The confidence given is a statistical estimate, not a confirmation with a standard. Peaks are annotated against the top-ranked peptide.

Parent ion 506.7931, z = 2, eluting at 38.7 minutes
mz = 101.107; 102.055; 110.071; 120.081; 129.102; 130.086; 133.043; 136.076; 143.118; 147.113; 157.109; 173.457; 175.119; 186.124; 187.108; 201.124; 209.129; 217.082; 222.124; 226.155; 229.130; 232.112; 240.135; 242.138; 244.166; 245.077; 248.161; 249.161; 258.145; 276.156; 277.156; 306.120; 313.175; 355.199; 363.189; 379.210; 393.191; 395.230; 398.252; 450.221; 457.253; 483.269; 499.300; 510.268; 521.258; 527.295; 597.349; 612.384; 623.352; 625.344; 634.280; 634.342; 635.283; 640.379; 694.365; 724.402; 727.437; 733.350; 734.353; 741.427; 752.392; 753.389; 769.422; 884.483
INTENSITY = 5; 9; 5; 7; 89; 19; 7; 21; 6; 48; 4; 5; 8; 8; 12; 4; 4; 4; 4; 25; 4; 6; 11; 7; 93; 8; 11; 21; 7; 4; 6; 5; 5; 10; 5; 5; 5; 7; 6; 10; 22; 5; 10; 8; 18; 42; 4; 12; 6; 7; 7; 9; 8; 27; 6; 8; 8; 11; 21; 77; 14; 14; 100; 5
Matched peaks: 147.113 y1 +K; 244.166 y2 +P; 398.252 b3 +RLQ; 527.295 b4 +E; 640.379 b5 +L; 769.422 b6 +E; 129.102 y1-H2O; 130.086 y1-NH3; 226.155 y2-H2O; 355.199 y3-H2O; 510.268 b4-NH3; 623.352 b5-NH3; 752.392 b6-NH3; 499.300 a4; 612.384 a5; 741.427 a6; 101.107 imm K; 102.055 imm E
Plausible peptides:
  RLQELEPK	0.99
Formula: C44H77N13O14
Theoretical neutral mass: 1011.5713 Da
Cleavages seen: 5 of 7
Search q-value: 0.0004
Neutral mass: 1011.572 Da
Residues whose order the peaks leave open: R1-Q3

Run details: Sample source (organism): Fusobacterium nucleatum subsp. nucleatum ATCC 23726. The sample: strain: ATCC 23726; material: cells; genome: NZ_CP028109.1. Digestion of the proteins employed trypsin. The peptide ions were fragmented by HCD; the mass spectrometer was Orbitrap Fusion.